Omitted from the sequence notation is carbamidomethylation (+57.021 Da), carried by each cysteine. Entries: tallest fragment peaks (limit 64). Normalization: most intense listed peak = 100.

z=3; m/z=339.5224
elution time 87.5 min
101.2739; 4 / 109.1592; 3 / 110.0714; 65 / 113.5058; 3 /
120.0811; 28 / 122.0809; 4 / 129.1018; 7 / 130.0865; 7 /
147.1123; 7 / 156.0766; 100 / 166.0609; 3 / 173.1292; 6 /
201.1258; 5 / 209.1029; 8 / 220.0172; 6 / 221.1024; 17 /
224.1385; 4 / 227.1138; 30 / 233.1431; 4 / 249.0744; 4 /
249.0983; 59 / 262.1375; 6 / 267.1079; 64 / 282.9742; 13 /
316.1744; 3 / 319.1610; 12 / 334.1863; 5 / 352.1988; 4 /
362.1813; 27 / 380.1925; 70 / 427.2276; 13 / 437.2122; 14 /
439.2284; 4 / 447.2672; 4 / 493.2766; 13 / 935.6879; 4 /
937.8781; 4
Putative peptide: EHILPSLAH
Conf.: almost certain, 99%
Mass error: +0.3 ppm
Matched intensity: 71%
From protein: Haloacid dehalogenase-like hydrolase domain-containing protein 3 (HDHD3, Q9BSH5)
Species: Homo sapiens
Precursor neutral mass: 1015.545 Da
Order not shown by the fragments: E1-H2, S6-L7
Fragment assignments:
101.2739; 4 "unassigned" / 109.1592; 3 "unassigned" / 110.0714; 65 "imm. H" / 113.5058; 3 "unassigned" /
120.0811; 28 "unassigned" / 122.0809; 4 "unassigned" / 129.1018; 7 "unassigned" / 130.0865; 7 "unassigned" /
147.1123; 7 "unassigned" / 156.0766; 100 "y1+" / 166.0609; 3 "unassigned" / 173.1292; 6 "unassigned" /
201.1258; 5 "unassigned" / 209.1029; 8 "y2-H2O+" / 220.0172; 6 "unassigned" / 221.1024; 17 "unassigned" /
224.1385; 4 "unassigned" / 227.1138; 30 "y2+" / 233.1431; 4 "unassigned" / 249.0744; 4 "unassigned" /
249.0983; 59 "b2-H2O+" / 262.1375; 6 "unassigned" / 267.1079; 64 "b2+" / 282.9742; 13 "unassigned" /
316.1744; 3 "unassigned" / 319.1610; 12 "unassigned" / 334.1863; 5 "unassigned" / 352.1988; 4 "a3+" /
362.1813; 27 "b3-H2O+" / 380.1925; 70 "b3+" / 427.2276; 13 "y4+" / 437.2122; 14 "unassigned" /
439.2284; 4 "unassigned" / 447.2672; 4 "unassigned" / 493.2766; 13 "b4+" / 935.6879; 4 "unassigned" /
937.8781; 4 "unassigned"

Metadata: Species of origin: Homo sapiens. Sample conditions: material: colorectal tissue, microdissected cells (FFPE); clinical group: cancer. The fragments were produced by HCD.